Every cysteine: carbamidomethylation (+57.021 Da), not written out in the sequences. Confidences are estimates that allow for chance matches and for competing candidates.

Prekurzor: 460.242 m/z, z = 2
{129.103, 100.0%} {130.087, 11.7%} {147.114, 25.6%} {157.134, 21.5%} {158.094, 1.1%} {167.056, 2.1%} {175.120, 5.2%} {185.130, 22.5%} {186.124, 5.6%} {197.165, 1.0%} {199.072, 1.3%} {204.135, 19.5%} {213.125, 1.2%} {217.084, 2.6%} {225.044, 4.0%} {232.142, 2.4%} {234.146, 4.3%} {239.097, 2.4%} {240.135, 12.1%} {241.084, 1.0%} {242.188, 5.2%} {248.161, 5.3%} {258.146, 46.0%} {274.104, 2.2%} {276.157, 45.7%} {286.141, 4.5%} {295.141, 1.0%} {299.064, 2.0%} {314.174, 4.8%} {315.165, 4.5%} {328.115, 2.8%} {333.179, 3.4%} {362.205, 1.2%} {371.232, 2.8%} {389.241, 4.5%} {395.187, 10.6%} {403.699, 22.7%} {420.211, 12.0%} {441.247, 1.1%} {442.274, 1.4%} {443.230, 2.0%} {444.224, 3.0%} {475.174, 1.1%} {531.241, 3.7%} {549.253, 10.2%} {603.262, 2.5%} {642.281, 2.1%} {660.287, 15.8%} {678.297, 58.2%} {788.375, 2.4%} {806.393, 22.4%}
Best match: LKETDGEK
P(correct): 40%
Runners-up: KLETDGEK 35%
Neutral mass: 918.469 Da
Interpreted peaks (best match):
y1-H2O	129.103
y1-NH3	130.087
y1	147.114
int. TD-H2O	199.072
int. TD	217.084
b2	242.188
y2-H2O	258.146
int. TDG	274.104
y2	276.157
y3-H2O	315.165
y3	333.179
b3	371.232
y7-NH3(2+)	395.187
y7(2+)	403.699
y5-H2O	531.241
y5	549.253
y6-H2O	660.287
y6	678.297
y7-H2O	788.375
y7	806.393

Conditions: In terms of species, the sample is from Arabidopsis thaliana. The sample: strain: Col-0; genotype: wild type; material: seedlings (cotyledons); treatment: lincomycin; time: 6 days after sowing; extract: soluble protein fraction. Digestion protease: trypsin. Instrument: Q Exactive.